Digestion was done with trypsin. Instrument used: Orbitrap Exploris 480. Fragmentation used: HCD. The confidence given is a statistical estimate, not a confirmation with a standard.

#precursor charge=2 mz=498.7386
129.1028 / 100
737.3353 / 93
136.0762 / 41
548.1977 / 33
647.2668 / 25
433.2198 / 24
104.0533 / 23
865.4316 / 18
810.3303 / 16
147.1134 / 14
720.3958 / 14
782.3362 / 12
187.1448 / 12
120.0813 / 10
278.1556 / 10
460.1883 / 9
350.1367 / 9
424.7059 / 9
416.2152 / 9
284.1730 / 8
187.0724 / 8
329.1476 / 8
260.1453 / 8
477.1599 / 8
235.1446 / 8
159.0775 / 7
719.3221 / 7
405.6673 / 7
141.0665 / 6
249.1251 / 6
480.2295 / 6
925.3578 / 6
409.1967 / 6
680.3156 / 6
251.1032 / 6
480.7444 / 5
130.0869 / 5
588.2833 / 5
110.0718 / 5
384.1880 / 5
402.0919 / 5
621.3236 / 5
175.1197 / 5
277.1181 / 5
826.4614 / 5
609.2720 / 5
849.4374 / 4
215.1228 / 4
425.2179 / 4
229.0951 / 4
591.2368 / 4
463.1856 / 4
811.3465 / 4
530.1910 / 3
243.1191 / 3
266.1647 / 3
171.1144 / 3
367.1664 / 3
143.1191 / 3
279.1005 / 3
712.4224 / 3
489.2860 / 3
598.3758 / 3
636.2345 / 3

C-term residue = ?
Lysine, symbol K.

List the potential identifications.
MKGAEAMMK - firm

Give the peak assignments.
104.0533 immonium M; 129.1028 y(1)-H2O; 130.0869 y(1)-NH3; 147.1134 y(1); 243.1191 b(2)-NH3; 260.1453 b(2); 278.1556 y(2); 329.1476 internal-GAEA; 409.1967 y(3); 424.7059 y(8)-NH3++; 433.2198 y(8)++; 480.2295 y(4); 588.2833 b(6); 609.2720 y(5); 680.3156 y(6); 719.3221 b(7); 737.3353 y(7); 865.4316 y(8)

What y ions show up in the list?
y1, y2, y3, y4, y5, y6, y7 and y8.